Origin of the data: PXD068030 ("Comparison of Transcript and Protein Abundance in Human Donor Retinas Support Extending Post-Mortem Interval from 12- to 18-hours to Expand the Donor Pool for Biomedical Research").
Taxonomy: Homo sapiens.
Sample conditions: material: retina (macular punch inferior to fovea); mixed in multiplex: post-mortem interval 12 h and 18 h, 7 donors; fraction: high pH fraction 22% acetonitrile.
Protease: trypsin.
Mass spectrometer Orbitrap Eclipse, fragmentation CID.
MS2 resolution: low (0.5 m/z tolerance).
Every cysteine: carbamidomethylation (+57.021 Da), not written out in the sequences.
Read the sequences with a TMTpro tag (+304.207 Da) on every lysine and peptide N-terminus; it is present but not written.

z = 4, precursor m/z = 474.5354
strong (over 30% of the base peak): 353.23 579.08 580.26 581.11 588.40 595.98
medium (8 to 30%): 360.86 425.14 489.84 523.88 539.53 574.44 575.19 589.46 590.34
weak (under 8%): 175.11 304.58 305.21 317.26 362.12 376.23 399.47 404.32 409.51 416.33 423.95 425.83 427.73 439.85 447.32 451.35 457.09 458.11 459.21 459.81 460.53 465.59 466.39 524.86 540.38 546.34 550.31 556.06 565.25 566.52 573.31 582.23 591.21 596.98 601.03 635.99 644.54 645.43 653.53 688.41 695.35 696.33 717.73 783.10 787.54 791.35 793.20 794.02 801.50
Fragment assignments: y1 +R 175.11 | y3^2 +IK 360.86 | y4^2 +E 425.14 | y5^2 +E 489.84 | y6^2 +V 539.53 | y7^2 +L 595.98 | y8^2 +D 653.53 | b2 +RE 590.34 | b3^2 +D 353.23 | b6^2 +LVE 523.88 | b7^2 +E 588.40 | b9^3 +IK 574.44 | b2 M+1 591.21
Leading candidate: REDLVEEIKR - near certain
Formula: C70[13C]14H145N19[15N]4O25; Matched intensity: 39%; Backbone bonds with an ion: 7 of 9; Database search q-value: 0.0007; From protein: Histidine--tRNA ligase, cytoplasmic (HARS1, P12081); Order not fixed by the main ion series: R1-E2, I8-K9